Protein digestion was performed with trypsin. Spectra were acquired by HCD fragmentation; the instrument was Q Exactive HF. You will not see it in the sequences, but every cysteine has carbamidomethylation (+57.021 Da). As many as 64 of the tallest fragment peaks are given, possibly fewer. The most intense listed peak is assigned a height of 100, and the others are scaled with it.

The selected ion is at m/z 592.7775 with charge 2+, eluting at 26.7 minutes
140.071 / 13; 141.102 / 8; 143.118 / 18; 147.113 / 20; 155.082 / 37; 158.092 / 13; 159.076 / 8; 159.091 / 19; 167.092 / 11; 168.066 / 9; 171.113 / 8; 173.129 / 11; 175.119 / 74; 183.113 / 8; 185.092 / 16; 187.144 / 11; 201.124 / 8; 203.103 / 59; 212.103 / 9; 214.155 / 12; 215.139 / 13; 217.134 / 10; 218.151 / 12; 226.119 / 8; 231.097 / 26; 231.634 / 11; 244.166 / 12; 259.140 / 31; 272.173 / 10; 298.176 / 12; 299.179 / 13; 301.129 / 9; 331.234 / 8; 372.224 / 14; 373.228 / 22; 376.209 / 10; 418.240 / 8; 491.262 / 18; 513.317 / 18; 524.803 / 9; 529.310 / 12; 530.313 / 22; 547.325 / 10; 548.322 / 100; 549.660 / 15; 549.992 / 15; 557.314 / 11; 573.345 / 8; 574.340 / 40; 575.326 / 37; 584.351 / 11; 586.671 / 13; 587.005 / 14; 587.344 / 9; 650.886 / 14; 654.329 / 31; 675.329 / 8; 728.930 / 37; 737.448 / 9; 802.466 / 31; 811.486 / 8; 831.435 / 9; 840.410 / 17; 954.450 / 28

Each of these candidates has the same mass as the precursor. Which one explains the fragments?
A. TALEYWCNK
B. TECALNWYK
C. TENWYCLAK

Candidate C. The b and y ions that match come to 1 for A, 3 for B and 8 for C.

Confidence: 0.99
Fragment ions: 203.103 = a2, 654.329 = y5, 954.450 = y7, 231.097 = b2, 147.113 = y1, 159.091 = Imm-W, 491.262 = y4, 840.410 = y6, 218.151 = y2, 331.234 = y3, 201.124 = y2-NH3